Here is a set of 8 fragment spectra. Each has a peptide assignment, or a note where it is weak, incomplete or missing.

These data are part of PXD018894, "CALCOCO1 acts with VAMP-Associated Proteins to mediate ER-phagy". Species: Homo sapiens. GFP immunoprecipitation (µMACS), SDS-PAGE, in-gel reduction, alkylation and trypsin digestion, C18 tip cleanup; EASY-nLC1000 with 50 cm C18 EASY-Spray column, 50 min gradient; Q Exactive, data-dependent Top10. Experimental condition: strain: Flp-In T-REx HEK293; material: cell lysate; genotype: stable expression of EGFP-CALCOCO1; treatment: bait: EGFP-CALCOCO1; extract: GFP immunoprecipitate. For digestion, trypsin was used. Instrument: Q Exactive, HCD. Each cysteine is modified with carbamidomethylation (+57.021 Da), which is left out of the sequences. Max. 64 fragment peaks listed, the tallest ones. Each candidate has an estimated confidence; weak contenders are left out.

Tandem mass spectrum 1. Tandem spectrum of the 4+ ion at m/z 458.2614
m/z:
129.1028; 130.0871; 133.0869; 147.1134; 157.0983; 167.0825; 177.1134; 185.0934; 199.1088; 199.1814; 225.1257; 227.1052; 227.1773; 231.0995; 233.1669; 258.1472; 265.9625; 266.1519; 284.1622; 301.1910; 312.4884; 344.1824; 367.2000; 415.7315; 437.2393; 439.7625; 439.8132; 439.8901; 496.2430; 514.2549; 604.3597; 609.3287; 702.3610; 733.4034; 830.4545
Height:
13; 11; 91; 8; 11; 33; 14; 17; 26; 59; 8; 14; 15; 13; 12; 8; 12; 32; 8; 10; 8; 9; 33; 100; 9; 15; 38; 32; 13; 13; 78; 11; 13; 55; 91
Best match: LLPSVTELFPEFRPGK - highly likely, 90%
Peak annotations: 129.1028 = y1-H2O, 130.0871 = y1-NH3, 147.1134 = y1, 157.0983 = int PS-CO, 167.0825 = int PS-H2O, 185.0934 = int PS, 199.1088 = int PE-CO, 199.1814 = a2, 227.1052 = int PE, 227.1773 = b2, 231.0995 = int TE, 284.1622 = y3-NH3, 301.1910 = y3, 344.1824 = int TEL, 415.7315 = y7++, 514.2549 = int PSVTE, 604.3597 = y5, 733.4034 = y6, 830.4545 = y7

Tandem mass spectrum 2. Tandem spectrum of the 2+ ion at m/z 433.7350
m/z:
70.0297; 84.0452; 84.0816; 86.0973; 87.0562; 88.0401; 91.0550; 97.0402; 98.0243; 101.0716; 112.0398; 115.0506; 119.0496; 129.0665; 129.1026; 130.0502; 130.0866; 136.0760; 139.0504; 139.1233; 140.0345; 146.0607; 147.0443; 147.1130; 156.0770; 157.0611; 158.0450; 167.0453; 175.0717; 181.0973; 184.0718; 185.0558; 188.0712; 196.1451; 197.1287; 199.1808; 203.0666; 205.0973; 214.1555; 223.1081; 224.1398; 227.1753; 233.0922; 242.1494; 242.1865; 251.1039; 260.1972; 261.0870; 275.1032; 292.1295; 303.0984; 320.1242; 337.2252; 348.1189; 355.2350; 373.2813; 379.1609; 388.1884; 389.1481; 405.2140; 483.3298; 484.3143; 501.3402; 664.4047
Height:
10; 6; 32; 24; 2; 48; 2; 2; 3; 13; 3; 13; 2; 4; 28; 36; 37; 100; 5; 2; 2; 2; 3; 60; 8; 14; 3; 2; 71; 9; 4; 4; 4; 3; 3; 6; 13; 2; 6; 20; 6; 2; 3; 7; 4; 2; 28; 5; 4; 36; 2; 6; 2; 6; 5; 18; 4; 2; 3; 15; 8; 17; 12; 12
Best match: DSYQLLK - almost certain, 99%
Peak annotations: 84.0452 = imm. Q-NH3, 84.0816 = imm. K-NH3, 86.0973 = imm. L/I, 88.0401 = a1, 101.0716 = imm. Q, 129.1026 = y1-H2O, 130.0866 = y1-NH3, 136.0760 = imm. Y, 147.1130 = y1, 175.0717 = a2, 185.0558 = b2-H2O, 199.1808 = int LL-CO, 203.0666 = b2, 214.1555 = int QL-CO, 223.1081 = int SY-CO, 227.1753 = int LL, 233.0922 = int SY-H2O, 242.1494 = int QL, 242.1865 = y2-H2O, 251.1039 = int SY, 260.1972 = y2, 292.1295 = int YQ, 348.1189 = b3-H2O, 355.2350 = int QLL, 373.2813 = y3, 379.1609 = int SYQ, 405.2140 = int YQL, 483.3298 = y4-H2O, 484.3143 = y4-NH3, 501.3402 = y4, 664.4047 = y5

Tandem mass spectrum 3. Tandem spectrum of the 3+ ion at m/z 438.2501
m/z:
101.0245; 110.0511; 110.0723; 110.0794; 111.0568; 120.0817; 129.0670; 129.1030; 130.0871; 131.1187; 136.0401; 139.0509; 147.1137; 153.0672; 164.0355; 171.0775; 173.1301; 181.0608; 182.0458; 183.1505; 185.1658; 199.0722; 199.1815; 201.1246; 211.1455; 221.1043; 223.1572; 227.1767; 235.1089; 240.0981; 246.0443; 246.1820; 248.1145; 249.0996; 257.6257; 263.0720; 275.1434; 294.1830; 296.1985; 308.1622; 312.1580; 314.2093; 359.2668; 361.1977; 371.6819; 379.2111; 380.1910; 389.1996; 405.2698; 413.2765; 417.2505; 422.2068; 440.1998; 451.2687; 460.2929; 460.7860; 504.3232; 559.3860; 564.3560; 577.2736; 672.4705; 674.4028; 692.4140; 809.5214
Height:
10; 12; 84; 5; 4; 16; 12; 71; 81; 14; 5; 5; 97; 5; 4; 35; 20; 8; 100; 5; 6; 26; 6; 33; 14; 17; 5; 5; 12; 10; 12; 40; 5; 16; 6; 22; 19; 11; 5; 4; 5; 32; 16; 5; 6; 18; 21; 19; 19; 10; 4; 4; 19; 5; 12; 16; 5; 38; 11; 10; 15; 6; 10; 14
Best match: DM[Oxidation]LQHISLLVK - almost certain, 99%
Peak annotations: 110.0723 = imm. H, 129.1030 = y1-H2O, 130.0871 = y1-NH3, 147.1137 = y1, 199.0722 = b2-CH4SO, 246.1820 = y2, 263.0720 = b2, 296.1985 = int ISL-H2O, 312.1580 = b3-CH4SO, 314.2093 = int ISL, 359.2668 = y3, 379.2111 = int LQH, 405.2698 = y7++, 413.2765 = int SLLV, 451.2687 = int HISL, 460.2929 = y8-H2O++, 460.7860 = y8-NH3++, 559.3860 = y5, 577.2736 = b5-CH4SO, 672.4705 = y6, 809.5214 = y7

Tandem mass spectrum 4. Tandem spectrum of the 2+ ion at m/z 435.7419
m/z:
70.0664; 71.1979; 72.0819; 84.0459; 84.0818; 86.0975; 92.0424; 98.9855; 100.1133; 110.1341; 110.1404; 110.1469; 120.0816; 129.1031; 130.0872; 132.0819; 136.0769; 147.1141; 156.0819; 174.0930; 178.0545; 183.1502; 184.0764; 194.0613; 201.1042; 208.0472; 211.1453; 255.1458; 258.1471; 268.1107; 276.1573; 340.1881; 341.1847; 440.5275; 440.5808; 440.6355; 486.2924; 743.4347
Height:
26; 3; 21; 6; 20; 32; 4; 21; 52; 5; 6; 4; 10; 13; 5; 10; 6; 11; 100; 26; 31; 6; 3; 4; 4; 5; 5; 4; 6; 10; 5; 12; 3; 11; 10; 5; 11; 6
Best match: no confident match

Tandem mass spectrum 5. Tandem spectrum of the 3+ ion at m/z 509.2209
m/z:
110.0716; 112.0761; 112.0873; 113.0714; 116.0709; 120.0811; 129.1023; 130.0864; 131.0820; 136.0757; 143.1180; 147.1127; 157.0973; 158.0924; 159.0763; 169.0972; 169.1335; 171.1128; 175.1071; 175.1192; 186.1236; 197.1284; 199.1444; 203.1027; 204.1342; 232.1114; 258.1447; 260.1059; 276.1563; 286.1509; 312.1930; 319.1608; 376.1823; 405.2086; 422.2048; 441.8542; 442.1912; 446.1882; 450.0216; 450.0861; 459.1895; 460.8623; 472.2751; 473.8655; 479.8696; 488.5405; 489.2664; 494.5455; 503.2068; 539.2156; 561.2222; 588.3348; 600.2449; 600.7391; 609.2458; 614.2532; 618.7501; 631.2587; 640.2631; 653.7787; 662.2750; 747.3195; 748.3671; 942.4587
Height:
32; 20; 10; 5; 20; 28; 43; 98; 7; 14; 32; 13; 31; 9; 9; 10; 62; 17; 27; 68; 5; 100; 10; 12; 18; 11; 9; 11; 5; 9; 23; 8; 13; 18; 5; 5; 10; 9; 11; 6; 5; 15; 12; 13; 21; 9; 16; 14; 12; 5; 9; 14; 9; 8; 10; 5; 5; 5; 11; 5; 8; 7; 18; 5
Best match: no confident match

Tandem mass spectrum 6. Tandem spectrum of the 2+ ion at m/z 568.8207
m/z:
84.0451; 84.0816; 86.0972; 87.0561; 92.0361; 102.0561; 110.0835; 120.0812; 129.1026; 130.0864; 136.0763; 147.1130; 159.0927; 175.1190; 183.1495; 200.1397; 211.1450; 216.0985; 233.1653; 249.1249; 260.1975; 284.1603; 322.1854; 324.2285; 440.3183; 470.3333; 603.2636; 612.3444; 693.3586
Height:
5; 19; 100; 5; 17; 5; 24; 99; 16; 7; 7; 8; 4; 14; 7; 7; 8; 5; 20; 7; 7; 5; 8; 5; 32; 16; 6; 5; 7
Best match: not identified

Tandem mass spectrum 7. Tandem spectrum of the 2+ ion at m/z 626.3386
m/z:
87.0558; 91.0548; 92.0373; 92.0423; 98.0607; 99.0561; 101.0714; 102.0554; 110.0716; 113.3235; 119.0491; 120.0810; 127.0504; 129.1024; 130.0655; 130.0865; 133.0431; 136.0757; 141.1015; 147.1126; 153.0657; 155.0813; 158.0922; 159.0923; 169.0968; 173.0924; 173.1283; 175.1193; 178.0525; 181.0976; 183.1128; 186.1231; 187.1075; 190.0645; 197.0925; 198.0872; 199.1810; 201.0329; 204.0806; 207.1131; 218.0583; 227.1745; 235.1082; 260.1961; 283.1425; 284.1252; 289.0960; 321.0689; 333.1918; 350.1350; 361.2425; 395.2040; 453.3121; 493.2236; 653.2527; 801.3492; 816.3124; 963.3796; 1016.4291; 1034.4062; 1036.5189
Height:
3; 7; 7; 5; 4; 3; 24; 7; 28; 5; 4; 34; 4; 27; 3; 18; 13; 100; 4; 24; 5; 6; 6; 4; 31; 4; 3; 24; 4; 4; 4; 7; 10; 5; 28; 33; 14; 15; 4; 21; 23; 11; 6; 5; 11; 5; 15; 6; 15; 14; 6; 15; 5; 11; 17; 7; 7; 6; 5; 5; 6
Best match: unassigned

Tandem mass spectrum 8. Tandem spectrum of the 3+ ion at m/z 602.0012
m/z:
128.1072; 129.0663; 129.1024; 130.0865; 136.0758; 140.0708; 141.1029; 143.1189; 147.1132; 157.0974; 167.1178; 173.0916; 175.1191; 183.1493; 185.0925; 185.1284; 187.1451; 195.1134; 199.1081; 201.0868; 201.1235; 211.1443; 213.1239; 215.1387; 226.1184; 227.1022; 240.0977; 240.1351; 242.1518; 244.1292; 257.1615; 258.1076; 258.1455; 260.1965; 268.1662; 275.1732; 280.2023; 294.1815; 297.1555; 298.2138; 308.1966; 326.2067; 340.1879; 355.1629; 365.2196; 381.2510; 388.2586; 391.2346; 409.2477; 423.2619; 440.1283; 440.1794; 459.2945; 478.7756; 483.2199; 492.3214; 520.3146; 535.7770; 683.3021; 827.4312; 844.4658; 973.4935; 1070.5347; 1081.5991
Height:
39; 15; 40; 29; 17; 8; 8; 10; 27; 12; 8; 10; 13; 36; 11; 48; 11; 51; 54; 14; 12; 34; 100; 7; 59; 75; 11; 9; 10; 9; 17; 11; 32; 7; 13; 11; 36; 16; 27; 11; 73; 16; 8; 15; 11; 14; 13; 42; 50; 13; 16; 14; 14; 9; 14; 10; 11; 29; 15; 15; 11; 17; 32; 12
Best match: not identified